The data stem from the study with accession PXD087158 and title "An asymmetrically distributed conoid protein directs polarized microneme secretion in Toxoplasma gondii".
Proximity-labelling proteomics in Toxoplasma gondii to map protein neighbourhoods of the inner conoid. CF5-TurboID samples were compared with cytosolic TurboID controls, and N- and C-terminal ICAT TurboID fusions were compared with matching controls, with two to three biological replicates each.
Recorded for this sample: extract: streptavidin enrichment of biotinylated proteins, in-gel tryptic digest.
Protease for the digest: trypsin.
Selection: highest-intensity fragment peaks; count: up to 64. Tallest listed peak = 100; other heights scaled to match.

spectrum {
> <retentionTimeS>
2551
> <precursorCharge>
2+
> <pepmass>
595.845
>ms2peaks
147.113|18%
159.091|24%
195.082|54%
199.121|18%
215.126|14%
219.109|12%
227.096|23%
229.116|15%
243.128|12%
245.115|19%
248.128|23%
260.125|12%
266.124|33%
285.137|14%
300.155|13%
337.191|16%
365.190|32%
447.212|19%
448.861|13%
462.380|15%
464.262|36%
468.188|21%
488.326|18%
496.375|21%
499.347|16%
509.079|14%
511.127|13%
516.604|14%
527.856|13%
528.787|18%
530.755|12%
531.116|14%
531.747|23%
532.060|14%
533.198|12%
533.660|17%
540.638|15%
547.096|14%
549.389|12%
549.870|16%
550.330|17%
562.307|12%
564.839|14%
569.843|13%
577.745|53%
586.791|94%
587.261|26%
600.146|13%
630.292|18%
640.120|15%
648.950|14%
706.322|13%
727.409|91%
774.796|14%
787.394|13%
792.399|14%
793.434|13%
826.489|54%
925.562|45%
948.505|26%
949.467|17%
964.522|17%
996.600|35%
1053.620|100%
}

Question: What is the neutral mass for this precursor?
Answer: 1189.675 Da, found by subtracting 1.00728 from the m/z and multiplying the difference by 2.

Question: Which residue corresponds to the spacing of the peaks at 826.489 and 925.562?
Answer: A residue mass of 99.068, that of valine (V), matches the observed gap of 99.073.

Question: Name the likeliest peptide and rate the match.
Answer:
1) HGAVVPGLWVR: confident

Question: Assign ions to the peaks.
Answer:
159.091: Imm-W
266.124: b(3)
365.190: b(4)
464.262: b(5)
826.489: y(7)
925.562: y(8)
996.600: y(9)
1053.620: y(10)

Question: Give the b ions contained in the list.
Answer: b3, b4 and b5.

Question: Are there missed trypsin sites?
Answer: None.

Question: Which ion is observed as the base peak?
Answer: m/z 1053.620 is assigned as y(10), that is, the last 10 residues (GAVVPGLWVR), charge 1+.

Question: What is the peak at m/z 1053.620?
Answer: It is y(10) at m/z 1053.620: the last 10 residues (GAVVPGLWVR), charge 1+.